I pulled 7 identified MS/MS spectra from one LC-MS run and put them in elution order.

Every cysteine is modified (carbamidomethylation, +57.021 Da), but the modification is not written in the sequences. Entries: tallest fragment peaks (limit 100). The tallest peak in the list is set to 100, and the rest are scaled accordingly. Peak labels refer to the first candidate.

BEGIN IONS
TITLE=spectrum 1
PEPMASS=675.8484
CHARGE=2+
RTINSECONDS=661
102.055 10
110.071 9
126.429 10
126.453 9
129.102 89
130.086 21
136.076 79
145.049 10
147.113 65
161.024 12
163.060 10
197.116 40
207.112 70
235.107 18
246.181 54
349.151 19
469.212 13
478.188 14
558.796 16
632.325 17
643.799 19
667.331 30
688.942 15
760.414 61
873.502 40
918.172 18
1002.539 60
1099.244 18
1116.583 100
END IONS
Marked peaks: [(147.113, "y1+ +K"), (246.181, "y2+ +V"), (632.325, "y5+ +QEE"), (760.414, "y6+ +K"), (873.502, "y7+ +L"), (1002.539, "y8+ +E"), (1116.583, "y9+ +N"), (558.796, "y9++"), (235.107, "b2+ +AY"), (349.151, "b3+ +N"), (478.188, "b4+ +E"), (129.102, "y1-H2O+"), (130.086, "y1-NH3+"), (207.112, "a2+"), (667.331, "parent-NH3++"), (102.055, "immonium E"), (136.076, "immonium Y")]
Call: AYNELKQEEVK
Estimated probability: 0.99

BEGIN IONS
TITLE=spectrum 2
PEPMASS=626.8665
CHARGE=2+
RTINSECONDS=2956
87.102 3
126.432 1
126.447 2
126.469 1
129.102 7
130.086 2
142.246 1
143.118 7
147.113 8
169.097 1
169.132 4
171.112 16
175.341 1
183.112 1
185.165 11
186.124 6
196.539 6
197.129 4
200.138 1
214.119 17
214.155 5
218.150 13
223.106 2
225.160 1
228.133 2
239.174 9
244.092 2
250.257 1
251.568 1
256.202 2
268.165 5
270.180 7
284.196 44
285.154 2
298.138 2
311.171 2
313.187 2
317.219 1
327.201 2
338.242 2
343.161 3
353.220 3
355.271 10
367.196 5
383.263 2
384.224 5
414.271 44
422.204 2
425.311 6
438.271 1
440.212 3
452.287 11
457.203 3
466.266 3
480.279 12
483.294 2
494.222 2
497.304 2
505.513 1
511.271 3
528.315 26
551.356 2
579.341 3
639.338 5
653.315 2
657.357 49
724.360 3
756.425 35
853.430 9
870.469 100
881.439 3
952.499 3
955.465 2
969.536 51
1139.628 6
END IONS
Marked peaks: [(147.113, "y1+ +K"), (218.150, "y2+ +A"), (317.219, "y3+ +V"), (414.271, "y4+ +P"), (528.315, "y5+ +N"), (657.357, "y6+ +E"), (756.425, "y7+ +V"), (870.469, "y8+ +N"), (969.536, "y9+ +V"), (171.112, "b2+ +LG"), (284.196, "b3+ +I"), (383.263, "b4+ +V"), (497.304, "b5+ +N"), (129.102, "y1-H2O+"), (130.086, "y1-NH3+"), (200.138, "y2-H2O+"), (480.279, "b5-NH3+"), (143.118, "a2+"), (256.202, "a3+"), (355.271, "a4+"), (169.132, "int. PV-CO"), (186.124, "int. VN-CO"), (197.129, "int. PV"), (214.119, "int. VN"), (244.092, "int. EN"), (268.165, "int. PVA"), (270.180, "int. GIV"), (311.171, "int. NPV"), (313.187, "int. VNV"), (327.201, "int. IVN"), (343.161, "int. NVE"), (384.224, "int. GIVN"), (440.212, "int. VENP"), (457.203, "int. NVEN")]
Call: LGIVNVENPVAK
Estimated probability: 0.99

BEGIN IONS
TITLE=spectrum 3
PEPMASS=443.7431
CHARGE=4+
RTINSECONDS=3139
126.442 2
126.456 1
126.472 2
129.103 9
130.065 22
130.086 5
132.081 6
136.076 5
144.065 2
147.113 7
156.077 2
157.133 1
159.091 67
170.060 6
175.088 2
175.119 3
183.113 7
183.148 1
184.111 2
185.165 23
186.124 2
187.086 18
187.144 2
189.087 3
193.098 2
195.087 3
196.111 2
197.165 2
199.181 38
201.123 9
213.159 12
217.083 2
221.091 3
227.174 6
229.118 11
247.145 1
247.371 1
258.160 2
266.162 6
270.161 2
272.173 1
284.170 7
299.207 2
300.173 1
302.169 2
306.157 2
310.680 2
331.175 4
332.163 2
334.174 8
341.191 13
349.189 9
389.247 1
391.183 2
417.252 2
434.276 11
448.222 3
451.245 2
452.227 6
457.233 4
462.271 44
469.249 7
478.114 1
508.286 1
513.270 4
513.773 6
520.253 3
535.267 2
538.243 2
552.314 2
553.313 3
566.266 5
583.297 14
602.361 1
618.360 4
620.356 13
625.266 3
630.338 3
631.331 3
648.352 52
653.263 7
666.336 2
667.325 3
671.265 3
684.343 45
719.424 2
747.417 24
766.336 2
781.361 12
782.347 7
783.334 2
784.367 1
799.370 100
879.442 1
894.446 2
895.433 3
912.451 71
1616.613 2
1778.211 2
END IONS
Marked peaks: [(147.113, "y1+ +K"), (284.170, "y2+ +H"), (341.191, "y3+ +G"), (469.249, "y4+ +Q"), (583.297, "y5+ +N"), (684.343, "y6+ +T"), (799.370, "y7+ +D"), (912.451, "y8+ +L"), (513.270, "y9++ +I"), (186.124, "b2+ +KG"), (349.189, "b3+ +Y"), (462.271, "b4+ +L"), (648.352, "b5+ +W"), (747.417, "b6+ +V"), (129.103, "y1-H2O+"), (130.086, "y1-NH3+"), (266.162, "y2-H2O+"), (452.227, "y4-NH3+"), (566.266, "y5-NH3+"), (666.336, "y6-H2O+"), (667.325, "y6-NH3+"), (781.361, "y7-H2O+"), (782.347, "y7-NH3+"), (391.183, "y7-H2O++"), (894.446, "y8-H2O+"), (895.433, "y8-NH3+"), (448.222, "y8-NH3++"), (331.175, "b3-H2O+"), (332.163, "b3-NH3+"), (630.338, "b5-H2O+"), (631.331, "b5-NH3+"), (434.276, "a4+"), (620.356, "a5+"), (719.424, "a6+"), (185.165, "int. VI-CO"), (189.087, "int. DT-CO"), (193.098, "int. GY-CO"), (195.087, "int. GH"), (199.181, "int. IL-CO"), (201.123, "int. LD-CO"), (213.159, "int. VI"), (217.083, "int. DT"), (221.091, "int. GY"), (227.174, "int. IL"), (229.118, "int. LD"), (334.174, "int. GYL"), (520.253, "int. GYLW"), (136.076, "immonium Y"), (159.091, "immonium W")]
Call: KGYLWVILDTNQGHK
Estimated probability: 0.99

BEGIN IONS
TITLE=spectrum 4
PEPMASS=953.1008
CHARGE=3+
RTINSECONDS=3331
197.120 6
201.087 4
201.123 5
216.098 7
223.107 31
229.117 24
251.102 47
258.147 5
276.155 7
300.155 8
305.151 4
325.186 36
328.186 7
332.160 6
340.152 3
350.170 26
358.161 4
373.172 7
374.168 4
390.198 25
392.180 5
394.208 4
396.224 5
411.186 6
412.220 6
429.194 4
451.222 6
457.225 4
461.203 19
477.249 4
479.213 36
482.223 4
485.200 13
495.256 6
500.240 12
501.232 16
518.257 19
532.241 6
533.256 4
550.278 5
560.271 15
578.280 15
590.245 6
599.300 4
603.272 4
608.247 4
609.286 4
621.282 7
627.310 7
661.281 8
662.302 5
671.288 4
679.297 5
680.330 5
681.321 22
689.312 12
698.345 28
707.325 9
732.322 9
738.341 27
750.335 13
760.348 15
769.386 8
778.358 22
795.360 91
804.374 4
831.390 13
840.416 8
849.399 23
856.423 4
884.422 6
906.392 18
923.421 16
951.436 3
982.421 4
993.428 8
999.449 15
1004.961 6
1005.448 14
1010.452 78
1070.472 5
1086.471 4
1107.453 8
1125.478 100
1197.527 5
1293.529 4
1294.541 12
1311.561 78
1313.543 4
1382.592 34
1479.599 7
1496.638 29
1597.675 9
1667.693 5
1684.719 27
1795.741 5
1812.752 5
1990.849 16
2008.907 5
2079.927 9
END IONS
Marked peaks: [(276.155, "y2+ +EK"), (390.198, "y3+ +N"), (518.257, "y4+ +Q"), (681.321, "y5+ +Y"), (738.341, "y6+ +G"), (795.360, "y7+ +G"), (923.421, "y8+ +Q"), (1010.452, "y9+ +S"), (1125.478, "y10+ +D"), (1311.561, "y11+ +W"), (1382.592, "y12+ +A"), (1496.638, "y13+ +N"), (1597.675, "y14+ +T"), (1684.719, "y15+ +S"), (2008.907, "y18+ +PVQ"), (1004.961, "y18++"), (2079.927, "y19+ +A"), (251.102, "b2+ +SY"), (350.170, "b3+ +V"), (479.213, "b4+ +E"), (578.280, "b5+ +V"), (707.325, "b6+ +E"), (778.358, "b7+ +A"), (849.399, "b8+ +A"), (258.147, "y2-H2O+"), (373.172, "y3-NH3+"), (501.232, "y4-NH3+"), (906.392, "y8-NH3+"), (993.428, "y9-NH3+"), (1294.541, "y11-NH3+"), (1479.599, "y13-NH3+"), (1667.693, "y15-NH3+"), (1795.741, "y16-NH3+"), (332.160, "b3-H2O+"), (461.203, "b4-H2O+"), (560.271, "b5-H2O+"), (689.312, "b6-H2O+"), (760.348, "b7-H2O+"), (831.390, "b8-H2O+"), (223.107, "a2+"), (201.087, "int. EA"), (201.123, "int. VE-CO"), (216.098, "int. QS"), (229.117, "int. VE"), (300.155, "int. VEA"), (325.186, "int. PVQ"), (328.186, "int. VEV"), (340.152, "int. EVE-H2O"), (358.161, "int. EVE"), (374.168, "int. STNA"), (392.180, "int. YVE"), (396.224, "int. APVQ"), (412.220, "int. PVQS"), (627.310, "int. PVQSTN")]
Call: SYVEVEAAPVQSTNAWDSQGGYQNEK
Estimated probability: 0.99

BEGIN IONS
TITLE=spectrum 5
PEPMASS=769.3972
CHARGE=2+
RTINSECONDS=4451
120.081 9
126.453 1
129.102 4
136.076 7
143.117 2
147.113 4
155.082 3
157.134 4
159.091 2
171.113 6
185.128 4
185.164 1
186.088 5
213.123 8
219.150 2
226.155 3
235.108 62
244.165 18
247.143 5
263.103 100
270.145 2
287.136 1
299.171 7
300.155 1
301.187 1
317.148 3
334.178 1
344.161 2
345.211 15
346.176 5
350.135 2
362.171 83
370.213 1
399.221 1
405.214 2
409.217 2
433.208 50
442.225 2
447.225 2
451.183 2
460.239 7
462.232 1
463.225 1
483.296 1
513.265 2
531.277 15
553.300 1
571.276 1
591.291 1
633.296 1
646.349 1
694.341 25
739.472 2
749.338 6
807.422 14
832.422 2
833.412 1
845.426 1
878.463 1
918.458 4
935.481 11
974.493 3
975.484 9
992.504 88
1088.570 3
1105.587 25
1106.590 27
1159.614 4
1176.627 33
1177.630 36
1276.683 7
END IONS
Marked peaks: [(147.113, "y1+ +K"), (244.165, "y2+ +P"), (345.211, "y3+ +T"), (460.239, "y4+ +D"), (531.277, "y5+ +A"), (694.341, "y6+ +Y"), (807.422, "y7+ +L"), (935.481, "y8+ +Q"), (992.504, "y9+ +G"), (1105.587, "y10+ +I"), (553.300, "y10++"), (1176.627, "y11+ +A"), (263.103, "b2+ +DF"), (362.171, "b3+ +V"), (433.208, "b4+ +A"), (129.102, "y1-H2O+"), (226.155, "y2-H2O+"), (442.225, "y4-H2O+"), (513.265, "y5-H2O+"), (918.458, "y8-NH3+"), (974.493, "y9-H2O+"), (975.484, "y9-NH3+"), (1088.570, "y10-NH3+"), (344.161, "b3-H2O+"), (235.108, "a2+"), (334.178, "a3+"), (405.214, "a4+"), (143.117, "int. VA-CO"), (157.134, "int. AI-CO"), (171.113, "int. VA"), (185.128, "int. AI"), (186.088, "int. GQ"), (219.150, "int. FV-CO"), (247.143, "int. FV"), (299.171, "int. IGQ"), (350.135, "int. YAD"), (451.183, "int. YADT"), (462.232, "int. GQLY"), (120.081, "immonium F"), (136.076, "immonium Y"), (1106.590, "y10+ iso1"), (1177.630, "y11+ iso1")]
Call: DFVAIGQLYADTPK
Estimated probability: 0.99

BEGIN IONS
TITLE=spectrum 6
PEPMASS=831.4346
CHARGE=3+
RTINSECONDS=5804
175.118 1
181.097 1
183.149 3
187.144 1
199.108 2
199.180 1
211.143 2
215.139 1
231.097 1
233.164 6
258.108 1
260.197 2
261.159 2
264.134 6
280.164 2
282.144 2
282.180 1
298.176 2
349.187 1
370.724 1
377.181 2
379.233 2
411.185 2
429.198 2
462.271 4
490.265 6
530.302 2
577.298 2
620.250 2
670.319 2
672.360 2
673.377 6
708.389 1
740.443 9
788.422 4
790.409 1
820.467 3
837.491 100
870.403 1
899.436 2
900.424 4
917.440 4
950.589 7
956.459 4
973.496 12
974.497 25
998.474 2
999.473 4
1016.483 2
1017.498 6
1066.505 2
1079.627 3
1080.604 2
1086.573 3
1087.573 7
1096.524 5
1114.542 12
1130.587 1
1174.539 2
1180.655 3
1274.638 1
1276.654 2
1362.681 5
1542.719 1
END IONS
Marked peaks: [(175.118, "y1+ +R"), (530.302, "y4+ +QLN"), (740.443, "y6+ +PI"), (370.724, "y6++"), (837.491, "y7+ +P"), (950.589, "y8+ +L"), (1079.627, "y9+ +E"), (1180.655, "y10+ +T"), (788.422, "y22+++"), (708.389, "b7+"), (1114.542, "b11+"), (1542.719, "b15+"), (820.467, "y7-NH3+"), (377.181, "b4-H2O+"), (490.265, "b5-H2O+"), (577.298, "b6-H2O+"), (1096.524, "b11-H2O+"), (199.108, "a2+"), (183.149, "int. PL-CO"), (211.143, "int. PL"), (231.097, "int. TE"), (280.164, "int. PLS-H2O"), (282.180, "int. APL"), (298.176, "int. PLS"), (379.233, "int. PAPL"), (429.198, "int. PTTE")]
Call: EPAPLSLFDGSPTTELPPIQLNR
Estimated probability: 0.90
Apparently also in the isolation window: IFDDEPLSVLSSTIGQDNGEILK (3+, m/z 830.76): y2+ 260.197, b2+ 261.159, b5+ 620.250, y9+ 973.496, b9+ 1016.483, y10+ 1086.573

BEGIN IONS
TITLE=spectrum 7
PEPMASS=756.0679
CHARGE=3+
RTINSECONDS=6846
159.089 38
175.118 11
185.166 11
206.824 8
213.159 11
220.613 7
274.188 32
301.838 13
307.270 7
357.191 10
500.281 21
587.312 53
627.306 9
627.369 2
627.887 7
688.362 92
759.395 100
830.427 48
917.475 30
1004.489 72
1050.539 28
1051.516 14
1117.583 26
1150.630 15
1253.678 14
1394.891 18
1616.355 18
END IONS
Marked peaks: [(175.118, "y1+ +R"), (274.188, "y2+ +V"), (500.281, "y4+ +PE"), (587.312, "y5+ +S"), (688.362, "y6+ +T"), (759.395, "y7+ +A"), (830.427, "y8+ +A"), (917.475, "y9+ +S"), (1004.489, "y10+ +S"), (1117.583, "y11+ +I"), (357.191, "b3+ +VAW"), (1050.539, "b9+"), (185.166, "int. VI-CO"), (213.159, "int. VI")]
Call: VAWAQAFIYVISSAATSPEVR
Estimated probability: 0.99

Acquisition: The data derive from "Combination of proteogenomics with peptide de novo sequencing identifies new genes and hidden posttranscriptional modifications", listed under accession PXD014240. Taxon: Sordaria macrospora. Conditions of this sample: strain: R19027 (wild type); genotype: wild type; genome: PRJNA391581; material: mycelium; time: 7 days; medium: BMM liquid medium; method: trypsin digestion, pH 8. Proteins were cut into peptides with trypsin.